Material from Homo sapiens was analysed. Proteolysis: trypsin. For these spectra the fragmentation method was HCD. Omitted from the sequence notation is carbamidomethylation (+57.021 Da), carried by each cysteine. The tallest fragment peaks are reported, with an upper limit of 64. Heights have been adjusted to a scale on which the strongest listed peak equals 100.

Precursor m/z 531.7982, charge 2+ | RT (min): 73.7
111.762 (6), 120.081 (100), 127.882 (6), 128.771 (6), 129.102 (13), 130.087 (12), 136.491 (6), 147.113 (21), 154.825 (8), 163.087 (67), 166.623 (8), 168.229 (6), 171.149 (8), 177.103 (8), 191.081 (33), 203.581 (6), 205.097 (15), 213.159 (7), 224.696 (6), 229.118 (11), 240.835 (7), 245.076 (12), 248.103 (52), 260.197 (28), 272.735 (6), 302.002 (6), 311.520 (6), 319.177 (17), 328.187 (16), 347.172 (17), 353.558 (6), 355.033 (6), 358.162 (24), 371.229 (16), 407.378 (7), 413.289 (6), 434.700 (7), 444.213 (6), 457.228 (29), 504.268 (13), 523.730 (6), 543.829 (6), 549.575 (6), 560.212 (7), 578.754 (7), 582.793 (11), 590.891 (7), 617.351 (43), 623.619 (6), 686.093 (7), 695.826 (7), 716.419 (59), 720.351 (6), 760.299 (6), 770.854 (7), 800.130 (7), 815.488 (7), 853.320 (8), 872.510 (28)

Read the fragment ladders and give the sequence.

The precursor has m/z 531.7982 and charge 2+, which gives a neutral mass of 1061.582 Da.

y ions: C-terminus first, starting mass water plus a proton (19.018):
y1 147.113: +128.095 = K
y2 260.197: +113.084 = L/I
y4 504.268: +244.071 = a gap that may be D + E, or M(+15.99) + P (this step gives no order)
y5 617.351: +113.083 = L/I
y6 716.419: +99.068 = V
y7 815.488: +99.069 = V
y8 872.510: +57.022 = G
Going from the last y ion to the whole peptide (MH+): 190.08 = F with the terminal +43.01

b ladder from the N-terminus, baseline proton = 1.007:
b1 191.081: +190.074 = F with the terminal +43.01
b2 248.103: +57.022 = G
b3 347.172: +99.069 = V

Combined: (+43.01)-FGVVL<gap 244.071>LK. These steps give only the mass of each gap. Any L could be I.

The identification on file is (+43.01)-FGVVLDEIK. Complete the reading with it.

DE accounts for the 244.071 gap (calc. 244.070).
Peptide mass: 1061.576 Da (calculated).

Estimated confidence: 0.99
Interpreted peaks:
- immonium F, 120.081
- a1, 163.087
- y6, 716.419
- b2, 248.103
- y5, 617.351
- b1, 191.081
- int. VLDE, 457.228
- y2, 260.197
- y8, 872.510
- int. LDE, 358.162
- y1, 147.113
- a3, 319.177
- b3, 347.172
- int. VLD, 328.187
- y3-H2O, 371.229
- y1-H2O, 129.102
- y4, 504.268
- y1-NH3, 130.087
- int. DE, 245.076
- int. LD, 229.118
- y7, 815.488
- int. VL, 213.159